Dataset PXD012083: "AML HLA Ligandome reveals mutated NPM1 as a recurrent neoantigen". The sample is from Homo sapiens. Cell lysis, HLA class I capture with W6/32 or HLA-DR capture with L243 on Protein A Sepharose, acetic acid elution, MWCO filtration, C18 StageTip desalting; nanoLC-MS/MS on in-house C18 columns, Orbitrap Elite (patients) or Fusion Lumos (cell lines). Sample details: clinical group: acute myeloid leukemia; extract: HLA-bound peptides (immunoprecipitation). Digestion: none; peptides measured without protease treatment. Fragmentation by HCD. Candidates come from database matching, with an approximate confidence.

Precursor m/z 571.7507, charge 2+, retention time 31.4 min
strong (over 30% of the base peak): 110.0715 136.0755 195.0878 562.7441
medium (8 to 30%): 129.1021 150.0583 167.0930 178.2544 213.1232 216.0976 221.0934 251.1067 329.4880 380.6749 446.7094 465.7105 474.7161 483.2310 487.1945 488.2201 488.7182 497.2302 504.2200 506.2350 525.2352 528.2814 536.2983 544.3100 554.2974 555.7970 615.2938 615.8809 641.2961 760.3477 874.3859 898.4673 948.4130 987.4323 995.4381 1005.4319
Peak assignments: H immonium (110.0715), Y immonium (136.0755), y1 (150.0583), a2 (167.0930), b2 (195.0878), int NT (216.0976), int GY (221.0934), y2 (251.1067), b6-18^2 (380.6749), b7^2 (446.7094), y7-18^2 (465.7105), y7^2 (474.7161), b4 (487.1945), b8-18^2 (488.2201), b8-17^2 (488.7182), b8^2 (497.2302), precursor-18^2 (562.7441), b5 (615.2938), b6-18 (760.3477), b7-18 (874.3859), y7 (948.4130), y8-18 (987.4323), y8 (1005.4319)
Sequences that fit:
1) HGYEKYNTM 99%
Modifications: none | Share of listed intensity explained: 65% | Bonds covered: 6 of 8 | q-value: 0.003 | Source protein: Chromodomain-helicase-DNA-binding protein 8 (CHD8, Q9HCK8) | Protein positions: 1640-1648 | Order not shown by the fragments: Y3-E4, Y6-N7